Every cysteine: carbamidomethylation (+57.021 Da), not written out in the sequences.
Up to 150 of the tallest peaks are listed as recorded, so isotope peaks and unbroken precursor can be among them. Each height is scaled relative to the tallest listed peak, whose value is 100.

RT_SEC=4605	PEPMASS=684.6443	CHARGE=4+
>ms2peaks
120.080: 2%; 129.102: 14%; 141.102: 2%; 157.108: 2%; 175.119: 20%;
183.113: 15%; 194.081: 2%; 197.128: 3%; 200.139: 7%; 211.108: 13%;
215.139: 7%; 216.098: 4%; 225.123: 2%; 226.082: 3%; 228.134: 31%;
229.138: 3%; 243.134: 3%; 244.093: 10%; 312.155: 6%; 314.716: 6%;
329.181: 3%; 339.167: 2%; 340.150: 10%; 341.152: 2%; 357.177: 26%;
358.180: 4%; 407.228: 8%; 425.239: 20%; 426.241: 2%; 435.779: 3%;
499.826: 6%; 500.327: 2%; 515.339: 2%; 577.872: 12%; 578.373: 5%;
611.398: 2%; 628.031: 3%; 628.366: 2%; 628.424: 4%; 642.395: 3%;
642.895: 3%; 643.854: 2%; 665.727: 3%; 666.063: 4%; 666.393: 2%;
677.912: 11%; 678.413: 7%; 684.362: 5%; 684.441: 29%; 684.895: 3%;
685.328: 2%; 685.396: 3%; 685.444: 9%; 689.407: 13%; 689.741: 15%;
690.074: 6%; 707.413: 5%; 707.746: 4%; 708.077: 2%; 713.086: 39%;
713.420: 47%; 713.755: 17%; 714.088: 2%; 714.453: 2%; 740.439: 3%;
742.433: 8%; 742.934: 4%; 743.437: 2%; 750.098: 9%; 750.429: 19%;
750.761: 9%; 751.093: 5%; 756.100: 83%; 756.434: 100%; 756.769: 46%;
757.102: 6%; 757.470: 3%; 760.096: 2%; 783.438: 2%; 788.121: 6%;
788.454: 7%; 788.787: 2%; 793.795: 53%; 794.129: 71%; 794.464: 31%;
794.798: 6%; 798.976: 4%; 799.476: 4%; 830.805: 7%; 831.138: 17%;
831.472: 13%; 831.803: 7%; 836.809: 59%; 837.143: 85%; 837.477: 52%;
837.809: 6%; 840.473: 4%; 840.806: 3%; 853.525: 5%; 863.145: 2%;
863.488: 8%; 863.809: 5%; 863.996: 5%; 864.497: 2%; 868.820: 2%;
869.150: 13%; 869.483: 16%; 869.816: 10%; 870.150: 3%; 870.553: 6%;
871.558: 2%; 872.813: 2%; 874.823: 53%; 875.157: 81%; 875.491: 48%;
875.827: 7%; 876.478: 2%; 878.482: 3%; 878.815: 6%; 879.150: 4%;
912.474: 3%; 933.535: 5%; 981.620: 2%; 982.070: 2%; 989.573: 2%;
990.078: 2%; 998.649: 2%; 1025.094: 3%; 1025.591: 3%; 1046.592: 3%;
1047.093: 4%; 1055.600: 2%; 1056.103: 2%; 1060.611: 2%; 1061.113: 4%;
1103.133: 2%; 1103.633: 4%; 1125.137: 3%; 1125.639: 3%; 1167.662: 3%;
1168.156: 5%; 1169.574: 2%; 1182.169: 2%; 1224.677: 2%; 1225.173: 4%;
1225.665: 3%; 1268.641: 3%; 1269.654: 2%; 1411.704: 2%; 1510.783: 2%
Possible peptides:
1) LNEIEAALRELEAEGVKLELALRR (99%)
Chemical formula: C119H207N35O38
Intensity explained: 77%
Bond coverage: 20 of 23
From protein: [F-actin]-monooxygenase MICAL1 (MICAL1, Q8TDZ2)
Position in protein: 935-958
Order not shown by the fragments: G15-V16, A21-R23
Labelled peaks:
  756.434 y20+++ isotope
  837.143 y22+++ isotope
  756.100 y20+++
  875.157 y23+++ isotope
  794.129 y21+++ isotope
  836.809 y22+++
  874.823 y23+++
  793.795 y21+++
  837.477 y22+++ 2nd isotope
  875.491 y23+++ 2nd isotope
  713.420 y19+++ isotope
  756.769 y20+++ 2nd isotope
  713.086 y19+++
  794.464 y21+++ 2nd isotope
  228.134 b2
  357.177 b3
  175.119 y1
  713.755 y19+++ 2nd isotope
  689.741 y18+++ isotope
  211.108 b2-NH3
  689.407 y18+++
  577.872 y10++
  677.912 y12++
  340.150 b3-NH3
  244.093 internal NE
  863.488 y15++
  742.433 y13++
  875.827 y23+++ 3rd isotope
  678.413 y12++ isotope
  215.139 internal EI-CO
  200.139 a2
  690.074 y18+++ 2nd isotope
  870.553 y7
  837.809 y22+++ 3rd isotope
  314.716 y5++
  757.102 y20+++ 3rd isotope
  499.826 y8++
  794.798 y21+++ 3rd isotope
  578.373 y10++ isotope
  853.525 y7-NH3
  863.996 y15++ isotope
  666.063 y17+++ isotope
  742.934 y13++ isotope
  216.098 internal NE-CO
  799.476 y14++ isotope
  1061.113 y19-NH3++ isotope
  358.180 b3 isotope
  798.976 y14++
  628.424 y5
  226.082 internal NE-H2O
  1125.639 y20-NH3++ isotope
  757.470 y6
  740.439 y6-NH3
  665.727 y17+++
  642.395 y11++
  243.134 internal EI
  628.031 y16+++
  642.895 y11++ isotope
  329.181 a3
  229.138 b2 isotope
  1025.591 y18-NH3++ isotope
  1125.137 y20-NH3++
  435.779 y7++
  1025.094 y18-NH3++
  611.398 y5-NH3
  998.649 y8
  500.327 y8++ isotope
  339.167 b3-H2O
  989.573 y17-NH3++
  515.339 y4
  341.152 b3-NH3 isotope
  981.620 y8-NH3
  990.078 y17-NH3++ isotope
  225.123 internal EI-H2O
  714.088 y19+++ 3rd isotope
  628.366 y16+++ isotope
  864.497 y15++ 2nd isotope
  666.393 y17+++ 2nd isotope
  1060.611 y19-NH3++
  743.437 y13++ 2nd isotope
  157.108 y1-H2O
  871.558 y7 isotope

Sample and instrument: The sample was obtained from Homo sapiens. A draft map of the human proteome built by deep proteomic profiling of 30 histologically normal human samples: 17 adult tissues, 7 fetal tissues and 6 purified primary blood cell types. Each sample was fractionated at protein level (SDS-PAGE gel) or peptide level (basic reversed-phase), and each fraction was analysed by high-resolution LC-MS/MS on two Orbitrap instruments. Experimental condition: clinical group: histologically normal; time: adult; material: natural killer cells; extract: basic reversed-phase peptide fractionation; method: basic reversed-phase fractionation, LTQ Orbitrap Elite; fraction: 27. The sample was digested using trypsin. Fragment ions were generated by HCD.